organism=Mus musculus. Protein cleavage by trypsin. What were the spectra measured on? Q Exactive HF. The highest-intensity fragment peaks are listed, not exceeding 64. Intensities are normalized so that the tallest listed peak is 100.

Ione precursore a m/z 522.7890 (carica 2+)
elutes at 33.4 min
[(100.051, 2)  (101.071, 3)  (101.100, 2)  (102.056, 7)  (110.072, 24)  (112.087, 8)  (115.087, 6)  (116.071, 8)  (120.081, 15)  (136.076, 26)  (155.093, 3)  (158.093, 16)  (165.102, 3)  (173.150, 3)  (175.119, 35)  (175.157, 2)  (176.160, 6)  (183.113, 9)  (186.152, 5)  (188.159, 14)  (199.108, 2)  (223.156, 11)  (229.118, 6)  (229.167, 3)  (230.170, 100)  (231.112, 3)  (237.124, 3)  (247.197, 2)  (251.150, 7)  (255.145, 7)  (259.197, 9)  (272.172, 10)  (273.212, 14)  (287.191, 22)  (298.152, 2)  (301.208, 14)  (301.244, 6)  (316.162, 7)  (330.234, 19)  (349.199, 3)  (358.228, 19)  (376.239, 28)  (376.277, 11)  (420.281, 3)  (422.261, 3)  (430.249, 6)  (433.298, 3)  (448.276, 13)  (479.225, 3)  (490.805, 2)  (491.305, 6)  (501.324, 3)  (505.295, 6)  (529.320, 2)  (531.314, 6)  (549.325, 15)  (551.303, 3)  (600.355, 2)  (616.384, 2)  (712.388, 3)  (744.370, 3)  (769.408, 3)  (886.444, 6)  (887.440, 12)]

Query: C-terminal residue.
R = arginine.

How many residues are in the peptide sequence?
7 residues in total.

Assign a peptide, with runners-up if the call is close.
{"(+229.16)-AFTYGTR": "95%"}

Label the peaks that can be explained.
230.170 [intact tag]; 175.119 [y1]; 136.076 [imm. Y]; 158.093 [y1-NH3]; 549.325 [b3]; 120.081 [imm. F]; 273.212 [a1]; 301.208 [b1]; 448.276 [b2]; 112.087 [imm. R-NH3]; 316.162 [y3-NH3]; 531.314 [b3-H2O]; 769.408 [b5]; 479.225 [y4-NH3]; 744.370 [y6]; 420.281 [a2]; 712.388 [b4]

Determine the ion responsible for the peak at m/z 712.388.
mz=712.388; ion=b4; description=the first 4 residues (AFTY), charge 1+